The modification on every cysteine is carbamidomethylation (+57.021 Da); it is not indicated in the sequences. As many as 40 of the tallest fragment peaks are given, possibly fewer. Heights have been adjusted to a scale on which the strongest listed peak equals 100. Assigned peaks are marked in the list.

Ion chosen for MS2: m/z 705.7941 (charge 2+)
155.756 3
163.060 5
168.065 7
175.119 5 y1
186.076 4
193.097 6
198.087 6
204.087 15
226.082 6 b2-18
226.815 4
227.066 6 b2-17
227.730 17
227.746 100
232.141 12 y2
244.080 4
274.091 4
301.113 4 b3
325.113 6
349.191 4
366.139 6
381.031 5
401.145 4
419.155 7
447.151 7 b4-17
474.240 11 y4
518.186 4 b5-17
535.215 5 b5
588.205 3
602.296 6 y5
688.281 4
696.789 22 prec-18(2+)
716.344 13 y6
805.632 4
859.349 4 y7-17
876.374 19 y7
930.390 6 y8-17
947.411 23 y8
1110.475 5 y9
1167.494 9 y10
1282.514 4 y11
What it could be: {"QDGYACNQNQGR": "near certain"}
Molecular formula: C54H83N21O22S
Error: -0.4 ppm
Share of listed intensity explained: 44%
Order taken from the database: N9-Q10

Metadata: Proteins were proteolysed with trypsin. Fragment ions were generated by HCD.